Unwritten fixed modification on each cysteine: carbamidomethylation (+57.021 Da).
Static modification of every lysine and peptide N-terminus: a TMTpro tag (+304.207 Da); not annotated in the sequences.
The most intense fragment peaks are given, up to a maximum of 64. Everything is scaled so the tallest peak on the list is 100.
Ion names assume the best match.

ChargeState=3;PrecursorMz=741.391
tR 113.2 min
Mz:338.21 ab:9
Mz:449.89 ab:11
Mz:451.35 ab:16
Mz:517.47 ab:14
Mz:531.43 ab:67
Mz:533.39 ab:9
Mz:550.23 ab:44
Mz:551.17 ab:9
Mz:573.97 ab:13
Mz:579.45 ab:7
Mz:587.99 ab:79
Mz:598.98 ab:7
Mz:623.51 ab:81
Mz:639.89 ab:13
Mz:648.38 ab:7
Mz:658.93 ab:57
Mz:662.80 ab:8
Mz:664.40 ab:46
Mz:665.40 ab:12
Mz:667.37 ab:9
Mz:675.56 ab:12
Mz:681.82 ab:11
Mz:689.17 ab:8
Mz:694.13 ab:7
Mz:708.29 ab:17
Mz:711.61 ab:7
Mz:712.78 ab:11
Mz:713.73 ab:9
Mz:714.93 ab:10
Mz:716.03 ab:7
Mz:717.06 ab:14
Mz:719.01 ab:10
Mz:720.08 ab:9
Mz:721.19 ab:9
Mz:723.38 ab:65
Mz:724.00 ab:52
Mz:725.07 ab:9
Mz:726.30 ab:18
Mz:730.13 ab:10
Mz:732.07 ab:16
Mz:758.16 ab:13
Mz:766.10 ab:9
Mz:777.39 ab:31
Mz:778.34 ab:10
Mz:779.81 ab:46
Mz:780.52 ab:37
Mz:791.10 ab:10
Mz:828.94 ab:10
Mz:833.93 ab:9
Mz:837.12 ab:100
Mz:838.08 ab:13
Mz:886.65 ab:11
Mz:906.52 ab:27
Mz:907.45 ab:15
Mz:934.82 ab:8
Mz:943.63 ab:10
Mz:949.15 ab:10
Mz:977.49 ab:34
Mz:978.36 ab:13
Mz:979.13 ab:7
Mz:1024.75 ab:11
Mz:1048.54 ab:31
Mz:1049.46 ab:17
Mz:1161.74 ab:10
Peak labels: 837.12: b13^2+; 623.51: b9^2+; 587.99: b8^2+; 531.43: b7^2+; 723.38: b11^2+; 658.93: b10^2+; 779.81: b12^2+; 664.40: y5; 550.23: y4; 977.49: y8; 1048.54: y9; 777.39: y6; 906.52: y7; 1049.46: y9 isotope; 907.45: y7 isotope; 978.36: y8 isotope; 665.40: y5 isotope; 449.89: b6^2+; 1024.75: b16^2+; 1161.74: y10; 778.34: y6 isotope; 338.21: y2; 551.17: y4 isotope; 662.80: y11^2+; 711.61: y12-NH3^2+
Possible sequences:
#1 HLATGNYLAAELNPDYR: 99%
Share of listed intensity explained: 64%
Bond coverage: 10 of 16
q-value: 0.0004
From protein: Inositol 1,4,5-trisphosphate-gated calcium channel ITPR2 (ITPR2, Q14571)
Position in protein: 307-323
Protein's organism: Homo sapiens
Observed mass: 2221.151 Da

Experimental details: Taxon: Homo sapiens. The sample: strain: HEK293A; material: cells; extract: streptavidin pulldown of biotinylated proteins; multiplexed conditions: Galphaq(Q209L)-TurboID, Galphaq(wild type)-TurboID, TurboID-CaaX control. Proteins were digested with trypsin. Mass spectrometer Orbitrap Fusion, fragmentation CID. MS2 resolution: low (0.5 m/z tolerance).